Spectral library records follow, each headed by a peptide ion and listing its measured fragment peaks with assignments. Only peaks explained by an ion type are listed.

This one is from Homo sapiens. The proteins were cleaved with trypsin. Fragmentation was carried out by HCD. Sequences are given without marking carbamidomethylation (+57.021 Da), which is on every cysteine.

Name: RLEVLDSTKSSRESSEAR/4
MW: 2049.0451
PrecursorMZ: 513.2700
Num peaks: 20
175.12 27 y1
246.16 45 y2
379.53 15 y10+++
399.24 41 b3
442.22 58 y12+++
480.56 16 y13+++
498.30 100 b4
504.74 74 y9++
508.77 31 precursor-H2O++++
509.02 54 precursor-NH3++++
509.27 35 precursor-NH3++++ isotope
568.79 58 y10++
602.30 19 b16+++
611.39 18 b5
619.31 31 y11++
662.83 48 y12++
711.34 15 y13-H2O++
720.34 55 y13++
726.42 56 b6
776.88 14 y14++
Chance of being right: 99%